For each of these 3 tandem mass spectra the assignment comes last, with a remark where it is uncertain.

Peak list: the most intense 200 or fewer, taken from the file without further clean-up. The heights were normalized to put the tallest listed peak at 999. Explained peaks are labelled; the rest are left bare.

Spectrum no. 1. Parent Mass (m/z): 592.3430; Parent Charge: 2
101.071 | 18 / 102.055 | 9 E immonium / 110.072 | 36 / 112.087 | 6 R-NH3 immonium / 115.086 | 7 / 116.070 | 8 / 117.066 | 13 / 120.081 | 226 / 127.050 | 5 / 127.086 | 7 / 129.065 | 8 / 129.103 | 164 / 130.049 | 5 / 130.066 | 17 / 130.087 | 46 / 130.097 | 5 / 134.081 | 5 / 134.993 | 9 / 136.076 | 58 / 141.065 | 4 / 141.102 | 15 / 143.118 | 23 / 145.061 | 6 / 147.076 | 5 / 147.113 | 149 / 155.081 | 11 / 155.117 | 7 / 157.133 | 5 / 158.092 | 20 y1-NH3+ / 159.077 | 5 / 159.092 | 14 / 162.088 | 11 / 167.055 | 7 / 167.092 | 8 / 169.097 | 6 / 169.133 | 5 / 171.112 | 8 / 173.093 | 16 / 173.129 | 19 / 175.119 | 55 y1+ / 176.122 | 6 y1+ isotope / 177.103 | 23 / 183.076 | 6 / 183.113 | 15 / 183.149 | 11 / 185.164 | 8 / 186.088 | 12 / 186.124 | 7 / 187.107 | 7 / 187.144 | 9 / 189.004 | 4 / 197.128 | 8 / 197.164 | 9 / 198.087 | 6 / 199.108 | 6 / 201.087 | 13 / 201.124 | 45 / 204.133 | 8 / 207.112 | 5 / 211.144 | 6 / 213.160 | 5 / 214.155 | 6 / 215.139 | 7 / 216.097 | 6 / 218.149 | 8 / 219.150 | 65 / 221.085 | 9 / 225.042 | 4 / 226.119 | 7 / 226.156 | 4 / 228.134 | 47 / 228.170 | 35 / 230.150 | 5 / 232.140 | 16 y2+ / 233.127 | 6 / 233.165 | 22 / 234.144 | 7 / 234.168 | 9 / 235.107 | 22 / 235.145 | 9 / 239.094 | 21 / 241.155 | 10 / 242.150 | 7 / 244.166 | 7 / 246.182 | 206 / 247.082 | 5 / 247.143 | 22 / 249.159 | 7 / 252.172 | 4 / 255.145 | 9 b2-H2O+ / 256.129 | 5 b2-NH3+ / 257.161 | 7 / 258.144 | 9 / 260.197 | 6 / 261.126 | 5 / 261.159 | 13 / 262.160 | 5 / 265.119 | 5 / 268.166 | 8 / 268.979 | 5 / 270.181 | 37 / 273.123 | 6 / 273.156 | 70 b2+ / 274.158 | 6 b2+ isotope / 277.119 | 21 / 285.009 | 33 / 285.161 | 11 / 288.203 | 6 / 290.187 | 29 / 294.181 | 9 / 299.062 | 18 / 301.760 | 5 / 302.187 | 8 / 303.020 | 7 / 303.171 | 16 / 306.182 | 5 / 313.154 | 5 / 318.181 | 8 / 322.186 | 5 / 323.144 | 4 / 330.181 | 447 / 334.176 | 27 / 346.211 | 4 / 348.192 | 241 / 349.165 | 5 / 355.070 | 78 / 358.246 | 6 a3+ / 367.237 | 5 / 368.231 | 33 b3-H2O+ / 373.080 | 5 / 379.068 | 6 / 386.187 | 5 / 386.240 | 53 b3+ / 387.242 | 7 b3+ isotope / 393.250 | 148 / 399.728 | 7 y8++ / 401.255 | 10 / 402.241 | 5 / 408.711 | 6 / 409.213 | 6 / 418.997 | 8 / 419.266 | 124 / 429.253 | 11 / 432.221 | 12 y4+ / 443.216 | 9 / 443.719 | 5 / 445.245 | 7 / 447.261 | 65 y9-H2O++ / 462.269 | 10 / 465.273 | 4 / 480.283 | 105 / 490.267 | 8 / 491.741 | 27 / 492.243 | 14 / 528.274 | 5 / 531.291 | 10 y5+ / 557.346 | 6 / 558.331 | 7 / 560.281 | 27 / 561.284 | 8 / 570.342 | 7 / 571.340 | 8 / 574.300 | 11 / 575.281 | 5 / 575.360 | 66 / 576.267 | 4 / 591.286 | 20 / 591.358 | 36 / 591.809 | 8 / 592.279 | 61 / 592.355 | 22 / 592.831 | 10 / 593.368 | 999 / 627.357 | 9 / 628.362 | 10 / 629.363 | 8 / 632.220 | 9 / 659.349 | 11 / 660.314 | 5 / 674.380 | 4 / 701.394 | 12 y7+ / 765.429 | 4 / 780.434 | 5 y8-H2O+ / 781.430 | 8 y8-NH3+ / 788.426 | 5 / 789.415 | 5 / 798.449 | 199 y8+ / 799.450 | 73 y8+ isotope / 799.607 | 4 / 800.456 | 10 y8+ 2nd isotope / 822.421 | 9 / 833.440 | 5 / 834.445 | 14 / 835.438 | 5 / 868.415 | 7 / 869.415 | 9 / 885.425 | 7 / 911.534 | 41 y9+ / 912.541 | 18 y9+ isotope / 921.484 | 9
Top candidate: SK[Carbamidomethyl]LPGIVAEGR
Conf.: 40%
Next best: [Carbamidomethyl]-SKLPGIVAEGR, 30%
Observed mass: 1182.671 Da

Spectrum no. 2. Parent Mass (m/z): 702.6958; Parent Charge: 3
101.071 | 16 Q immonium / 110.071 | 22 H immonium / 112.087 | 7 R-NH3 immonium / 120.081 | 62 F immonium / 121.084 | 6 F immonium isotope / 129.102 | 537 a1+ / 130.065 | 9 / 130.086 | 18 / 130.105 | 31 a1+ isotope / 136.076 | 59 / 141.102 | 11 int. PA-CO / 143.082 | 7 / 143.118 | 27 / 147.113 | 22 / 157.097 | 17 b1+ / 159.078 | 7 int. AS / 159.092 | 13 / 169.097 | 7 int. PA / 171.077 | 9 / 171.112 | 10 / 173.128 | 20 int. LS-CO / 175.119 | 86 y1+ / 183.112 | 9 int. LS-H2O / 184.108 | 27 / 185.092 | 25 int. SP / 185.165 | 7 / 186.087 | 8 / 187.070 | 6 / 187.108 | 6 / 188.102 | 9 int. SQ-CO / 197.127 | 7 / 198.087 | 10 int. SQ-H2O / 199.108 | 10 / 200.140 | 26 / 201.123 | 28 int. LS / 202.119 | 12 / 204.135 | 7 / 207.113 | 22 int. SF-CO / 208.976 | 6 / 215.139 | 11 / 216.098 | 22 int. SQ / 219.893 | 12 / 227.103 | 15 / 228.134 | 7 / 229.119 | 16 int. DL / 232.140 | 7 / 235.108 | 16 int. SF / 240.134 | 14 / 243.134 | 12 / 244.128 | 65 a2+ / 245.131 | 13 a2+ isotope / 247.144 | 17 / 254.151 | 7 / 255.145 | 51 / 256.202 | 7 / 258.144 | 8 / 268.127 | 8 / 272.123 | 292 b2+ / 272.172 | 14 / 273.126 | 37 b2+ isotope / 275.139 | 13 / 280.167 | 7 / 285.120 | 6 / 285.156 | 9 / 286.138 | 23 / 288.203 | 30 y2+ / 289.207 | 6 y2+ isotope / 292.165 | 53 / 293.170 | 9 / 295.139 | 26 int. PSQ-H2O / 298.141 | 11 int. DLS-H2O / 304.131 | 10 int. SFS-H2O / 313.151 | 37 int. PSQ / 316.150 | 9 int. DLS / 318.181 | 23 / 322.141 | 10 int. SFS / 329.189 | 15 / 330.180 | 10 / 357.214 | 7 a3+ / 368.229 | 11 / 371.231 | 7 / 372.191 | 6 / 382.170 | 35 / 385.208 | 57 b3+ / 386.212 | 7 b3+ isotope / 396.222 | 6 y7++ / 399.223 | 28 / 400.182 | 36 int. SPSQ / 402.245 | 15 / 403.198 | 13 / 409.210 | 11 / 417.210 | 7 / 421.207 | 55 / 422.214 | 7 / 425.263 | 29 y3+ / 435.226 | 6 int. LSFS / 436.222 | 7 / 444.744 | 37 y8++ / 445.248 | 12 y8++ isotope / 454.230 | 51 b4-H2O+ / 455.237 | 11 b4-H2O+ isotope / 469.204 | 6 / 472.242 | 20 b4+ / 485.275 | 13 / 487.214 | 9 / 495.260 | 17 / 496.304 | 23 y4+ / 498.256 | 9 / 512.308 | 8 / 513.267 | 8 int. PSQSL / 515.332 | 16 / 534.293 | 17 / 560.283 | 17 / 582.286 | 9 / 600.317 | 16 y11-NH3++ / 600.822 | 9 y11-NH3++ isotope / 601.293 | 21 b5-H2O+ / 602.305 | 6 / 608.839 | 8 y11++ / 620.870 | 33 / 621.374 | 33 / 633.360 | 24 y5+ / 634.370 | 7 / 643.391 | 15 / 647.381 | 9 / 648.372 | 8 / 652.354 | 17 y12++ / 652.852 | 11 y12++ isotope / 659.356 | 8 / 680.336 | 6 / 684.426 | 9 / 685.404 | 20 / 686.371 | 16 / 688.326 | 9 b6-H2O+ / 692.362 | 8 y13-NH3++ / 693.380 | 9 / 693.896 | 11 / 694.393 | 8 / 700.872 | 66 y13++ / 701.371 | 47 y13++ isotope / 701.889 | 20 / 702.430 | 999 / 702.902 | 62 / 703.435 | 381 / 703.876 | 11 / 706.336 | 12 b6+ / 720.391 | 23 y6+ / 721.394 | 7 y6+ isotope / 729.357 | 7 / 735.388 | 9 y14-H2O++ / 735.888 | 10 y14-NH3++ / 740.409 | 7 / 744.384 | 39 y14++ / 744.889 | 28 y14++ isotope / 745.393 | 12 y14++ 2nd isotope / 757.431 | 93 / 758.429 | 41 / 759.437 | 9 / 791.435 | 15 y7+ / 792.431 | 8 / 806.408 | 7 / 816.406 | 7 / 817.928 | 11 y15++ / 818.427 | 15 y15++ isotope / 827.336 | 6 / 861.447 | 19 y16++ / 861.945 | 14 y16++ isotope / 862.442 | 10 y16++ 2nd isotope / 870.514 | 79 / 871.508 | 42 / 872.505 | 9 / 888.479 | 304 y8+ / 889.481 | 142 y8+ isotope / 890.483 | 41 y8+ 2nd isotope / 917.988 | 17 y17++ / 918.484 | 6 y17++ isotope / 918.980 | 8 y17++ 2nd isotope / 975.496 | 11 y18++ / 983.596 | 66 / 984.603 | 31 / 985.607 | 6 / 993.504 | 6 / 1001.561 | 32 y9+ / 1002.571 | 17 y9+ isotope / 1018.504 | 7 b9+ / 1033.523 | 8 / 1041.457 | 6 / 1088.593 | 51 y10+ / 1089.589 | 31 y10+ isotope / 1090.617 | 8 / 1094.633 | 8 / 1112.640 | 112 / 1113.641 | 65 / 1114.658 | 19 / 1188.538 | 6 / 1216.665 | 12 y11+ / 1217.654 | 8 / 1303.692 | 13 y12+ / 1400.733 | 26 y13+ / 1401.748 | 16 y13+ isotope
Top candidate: [Carbamidomethyl]-VDLSFSPSQSLPASHAHLR
Conf.: 85%
Chemical formula: C92H144N28O29
Calculated monoisotopic mass: 2105.0654 Da
Precursor mass error: +0.1 ppm
Observed mass: 2105.066 Da

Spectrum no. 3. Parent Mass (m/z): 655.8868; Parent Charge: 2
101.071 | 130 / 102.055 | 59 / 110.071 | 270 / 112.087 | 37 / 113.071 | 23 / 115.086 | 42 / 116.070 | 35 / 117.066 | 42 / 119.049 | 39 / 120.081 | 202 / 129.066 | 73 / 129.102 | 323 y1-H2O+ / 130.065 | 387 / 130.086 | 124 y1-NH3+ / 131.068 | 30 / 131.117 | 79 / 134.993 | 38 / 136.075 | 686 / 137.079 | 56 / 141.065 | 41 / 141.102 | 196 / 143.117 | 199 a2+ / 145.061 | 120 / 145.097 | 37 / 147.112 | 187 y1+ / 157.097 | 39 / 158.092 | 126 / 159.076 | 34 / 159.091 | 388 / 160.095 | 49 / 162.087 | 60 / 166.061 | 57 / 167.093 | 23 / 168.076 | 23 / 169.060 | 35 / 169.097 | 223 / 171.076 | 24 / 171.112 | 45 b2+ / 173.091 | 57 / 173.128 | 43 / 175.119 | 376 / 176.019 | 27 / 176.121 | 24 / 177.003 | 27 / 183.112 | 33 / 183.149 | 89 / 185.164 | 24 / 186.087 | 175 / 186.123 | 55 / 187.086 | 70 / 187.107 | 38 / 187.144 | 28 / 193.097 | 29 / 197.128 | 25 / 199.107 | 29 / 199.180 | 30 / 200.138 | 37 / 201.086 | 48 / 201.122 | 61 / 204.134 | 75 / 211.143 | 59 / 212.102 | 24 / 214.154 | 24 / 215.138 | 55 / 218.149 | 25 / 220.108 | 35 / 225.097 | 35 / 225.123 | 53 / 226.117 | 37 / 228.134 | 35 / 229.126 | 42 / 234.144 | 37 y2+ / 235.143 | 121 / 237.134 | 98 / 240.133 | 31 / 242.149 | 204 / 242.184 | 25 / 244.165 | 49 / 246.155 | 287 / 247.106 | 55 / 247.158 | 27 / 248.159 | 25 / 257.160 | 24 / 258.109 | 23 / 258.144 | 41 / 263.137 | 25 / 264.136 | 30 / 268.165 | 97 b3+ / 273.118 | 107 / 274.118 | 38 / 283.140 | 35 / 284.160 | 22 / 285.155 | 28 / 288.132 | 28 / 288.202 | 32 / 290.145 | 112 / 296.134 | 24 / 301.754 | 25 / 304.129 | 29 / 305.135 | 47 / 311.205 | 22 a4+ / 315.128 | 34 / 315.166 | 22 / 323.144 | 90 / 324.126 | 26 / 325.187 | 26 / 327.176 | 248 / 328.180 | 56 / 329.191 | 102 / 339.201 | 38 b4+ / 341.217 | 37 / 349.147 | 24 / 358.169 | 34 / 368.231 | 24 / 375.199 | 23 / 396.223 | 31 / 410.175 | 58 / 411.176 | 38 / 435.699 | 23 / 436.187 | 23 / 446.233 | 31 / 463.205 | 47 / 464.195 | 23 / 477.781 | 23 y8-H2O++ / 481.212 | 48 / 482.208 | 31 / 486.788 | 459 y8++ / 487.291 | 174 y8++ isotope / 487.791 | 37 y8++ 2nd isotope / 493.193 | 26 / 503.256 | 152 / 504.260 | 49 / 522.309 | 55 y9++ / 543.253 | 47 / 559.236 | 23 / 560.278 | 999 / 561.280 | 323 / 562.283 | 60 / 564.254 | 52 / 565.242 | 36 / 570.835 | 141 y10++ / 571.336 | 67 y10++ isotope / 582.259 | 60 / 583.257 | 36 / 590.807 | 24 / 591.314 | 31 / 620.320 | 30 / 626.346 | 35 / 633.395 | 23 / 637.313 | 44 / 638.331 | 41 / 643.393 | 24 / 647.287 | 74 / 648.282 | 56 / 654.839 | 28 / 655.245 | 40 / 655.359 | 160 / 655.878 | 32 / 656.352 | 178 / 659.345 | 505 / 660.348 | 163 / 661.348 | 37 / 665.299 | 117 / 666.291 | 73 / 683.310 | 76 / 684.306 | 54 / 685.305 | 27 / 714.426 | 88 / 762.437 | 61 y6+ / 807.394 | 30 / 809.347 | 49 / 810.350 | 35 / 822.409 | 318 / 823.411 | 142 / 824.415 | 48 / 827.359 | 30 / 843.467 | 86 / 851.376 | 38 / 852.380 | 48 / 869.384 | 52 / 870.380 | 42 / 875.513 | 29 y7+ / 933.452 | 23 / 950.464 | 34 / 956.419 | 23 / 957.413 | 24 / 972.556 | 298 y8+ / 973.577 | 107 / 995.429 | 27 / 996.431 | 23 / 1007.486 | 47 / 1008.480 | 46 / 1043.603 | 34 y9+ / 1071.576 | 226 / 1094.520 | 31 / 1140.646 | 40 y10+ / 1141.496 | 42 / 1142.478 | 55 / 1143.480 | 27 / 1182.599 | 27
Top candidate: GLPAPIE[Carbamidomethyl]KTISK
Conf.: 20%
Next best: GLPAPIEK[Carbamidomethyl]TISK, 20%
Observed mass: 1309.759 Da

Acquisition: The digestion used trypsin. The experiment used Q Exactive HF-X as its mass spectrometer.